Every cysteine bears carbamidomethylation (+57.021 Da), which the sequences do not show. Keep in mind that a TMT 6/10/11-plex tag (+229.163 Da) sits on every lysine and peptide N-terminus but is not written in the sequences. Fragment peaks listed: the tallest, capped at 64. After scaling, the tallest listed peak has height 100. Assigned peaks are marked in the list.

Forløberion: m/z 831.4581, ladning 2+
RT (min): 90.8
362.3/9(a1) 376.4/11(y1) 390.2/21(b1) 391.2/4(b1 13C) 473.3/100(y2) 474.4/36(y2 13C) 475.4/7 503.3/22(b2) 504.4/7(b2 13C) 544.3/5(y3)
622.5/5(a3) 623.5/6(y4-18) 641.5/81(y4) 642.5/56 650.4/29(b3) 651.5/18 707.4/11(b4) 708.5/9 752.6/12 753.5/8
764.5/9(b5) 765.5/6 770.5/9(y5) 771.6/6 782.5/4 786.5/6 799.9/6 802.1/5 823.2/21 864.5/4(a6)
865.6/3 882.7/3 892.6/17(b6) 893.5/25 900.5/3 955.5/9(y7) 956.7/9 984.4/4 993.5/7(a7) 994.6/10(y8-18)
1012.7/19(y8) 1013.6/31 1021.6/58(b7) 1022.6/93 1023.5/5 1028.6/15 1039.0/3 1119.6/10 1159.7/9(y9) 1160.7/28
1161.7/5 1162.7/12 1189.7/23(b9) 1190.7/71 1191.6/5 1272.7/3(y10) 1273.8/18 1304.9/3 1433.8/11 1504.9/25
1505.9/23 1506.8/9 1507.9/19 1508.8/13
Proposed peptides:
- CLFGGQEPAPK, very high, 99%
Modified residues: only the fixed ones
Chemical formula: C69[13C]8H122N16[15N]2O20S
Precursor error: +0.2 ppm
Share of listed intensity explained: 46%
Backbone bonds with an ion: 10 of 10
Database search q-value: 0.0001
Protein match: Mitotic deacetylase-associated SANT domain protein (MIDEAS, Q6PJG2)
Protein positions: 16-26
Measured neutral mass: 1660.902 Da
Stretches of unproven order: none

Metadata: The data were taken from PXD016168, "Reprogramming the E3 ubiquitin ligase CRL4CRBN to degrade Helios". Sampled organism(s): Homo sapiens. Cleavage enzyme: trypsin. Instrument: Orbitrap Fusion Lumos; fragmentation: CID. Low-resolution MS/MS; allow 0.5 m/z on fragment masses.